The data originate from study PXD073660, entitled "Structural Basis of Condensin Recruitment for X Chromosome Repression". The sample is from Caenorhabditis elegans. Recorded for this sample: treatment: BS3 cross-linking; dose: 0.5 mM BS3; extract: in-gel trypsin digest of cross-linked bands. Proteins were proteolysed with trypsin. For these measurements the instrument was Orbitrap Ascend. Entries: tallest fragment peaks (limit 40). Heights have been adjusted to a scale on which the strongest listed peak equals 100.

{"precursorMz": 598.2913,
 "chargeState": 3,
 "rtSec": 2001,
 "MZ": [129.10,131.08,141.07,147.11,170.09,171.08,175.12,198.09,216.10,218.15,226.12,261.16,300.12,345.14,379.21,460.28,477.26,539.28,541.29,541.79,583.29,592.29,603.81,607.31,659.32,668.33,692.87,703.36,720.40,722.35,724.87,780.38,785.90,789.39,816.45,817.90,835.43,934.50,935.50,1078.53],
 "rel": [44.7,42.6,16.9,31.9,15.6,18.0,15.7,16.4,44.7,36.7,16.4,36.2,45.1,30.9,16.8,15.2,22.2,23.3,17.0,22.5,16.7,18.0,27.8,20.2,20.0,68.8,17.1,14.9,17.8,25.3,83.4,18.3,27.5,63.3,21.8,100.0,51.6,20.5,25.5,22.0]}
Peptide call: (+57.02)-TGELEENKDIM(+15.99)LEAK (75%)
Observed mass: 1791.852 Da
Ion assignments: y1-H2O+ (129.10) | a1+ (131.08) | y1+ (147.11) | b2-H2O+ (198.09) | b2+ (216.10) | y2+ (218.15) | b3+ (345.14) | y4+ (460.28) | y9++ (539.28) | precursor-H2O+++ (592.29) | y10++ (603.81) | y5+ (607.31) | y11-H2O++ (659.32) | y11++ (668.33) | y12-CH4SO++ (692.87) | y6+ (720.40) | y12++ (724.87) | y13-H2O++ (780.38) | y14-CH4SO++ (785.90) | y13++ (789.39) | y14++ (817.90) | y7+ (835.43)